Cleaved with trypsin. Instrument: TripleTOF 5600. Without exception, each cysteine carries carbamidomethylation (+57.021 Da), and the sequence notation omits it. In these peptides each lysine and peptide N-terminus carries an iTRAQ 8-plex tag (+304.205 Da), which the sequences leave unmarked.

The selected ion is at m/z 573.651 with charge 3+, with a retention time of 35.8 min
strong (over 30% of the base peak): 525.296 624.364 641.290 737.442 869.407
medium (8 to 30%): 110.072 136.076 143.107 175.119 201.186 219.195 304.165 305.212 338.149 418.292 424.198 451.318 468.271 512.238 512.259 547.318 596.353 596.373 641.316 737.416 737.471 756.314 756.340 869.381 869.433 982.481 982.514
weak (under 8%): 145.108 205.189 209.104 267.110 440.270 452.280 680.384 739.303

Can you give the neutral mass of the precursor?
Neutral mass = 3 × (m/z − 1.00728) = 1717.931 Da.

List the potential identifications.
YGVIILDEAHER
Match confidence: confident

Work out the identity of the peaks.
110.072 immonium H; 136.076 immonium Y; 175.119 y1; 209.104 internal AH; 267.110 internal HE; 304.165 y2; 305.212 cleaved tag; 424.198 y3-NH3; 468.271 b1; 512.259 y4; 525.296 b2; 596.373 a3; 624.364 b3; 641.290 y5; 737.442 b4; 739.303 y6-NH3; 756.340 y6; 869.407 y7; 982.481 y8

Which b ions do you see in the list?
b1, b2, b3 and b4.

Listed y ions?
y1, y2, y4, y5, y6, y7 and y8.